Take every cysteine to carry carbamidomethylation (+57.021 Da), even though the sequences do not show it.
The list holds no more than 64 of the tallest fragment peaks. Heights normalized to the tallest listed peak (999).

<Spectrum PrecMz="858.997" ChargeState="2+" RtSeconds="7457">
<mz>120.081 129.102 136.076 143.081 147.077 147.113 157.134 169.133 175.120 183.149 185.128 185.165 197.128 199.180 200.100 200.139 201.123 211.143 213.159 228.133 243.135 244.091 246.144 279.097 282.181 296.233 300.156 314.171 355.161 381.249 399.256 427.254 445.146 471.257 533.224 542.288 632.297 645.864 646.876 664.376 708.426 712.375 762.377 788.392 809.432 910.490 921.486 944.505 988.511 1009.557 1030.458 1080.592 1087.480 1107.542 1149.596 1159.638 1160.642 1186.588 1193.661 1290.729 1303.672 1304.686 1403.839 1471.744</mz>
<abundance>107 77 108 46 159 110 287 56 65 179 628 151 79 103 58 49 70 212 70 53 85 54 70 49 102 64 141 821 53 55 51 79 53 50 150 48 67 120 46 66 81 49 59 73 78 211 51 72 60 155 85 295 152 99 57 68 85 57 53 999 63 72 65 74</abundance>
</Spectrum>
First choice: ALELPLAVTTDFVLSK, 0.99
Elemental formula: C80H133N17O24
Theoretical neutral mass: 1715.9709 Da
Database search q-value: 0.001
Identified fragments:
147.113	y1
809.432	y7
910.490	y8
1009.557	y9
1080.592	y10
1193.661	y11
1290.729	y12
645.864	y12++
185.128	b2
314.171	b3
427.254	b4
708.426	b7
129.102	y1-H2O
157.134	a2
183.149	internal-LP-CO
185.165	internal-VL-CO
201.123	internal-VT
211.143	internal-LP
213.159	internal-VL
243.135	internal-LE
282.181	internal-PLA
381.249	internal-PLAV
120.081	immonium F

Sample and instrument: The protein sample was treated with trypsin for digestion. Instrument: Orbitrap Exploris 480 (fragmentation by HCD).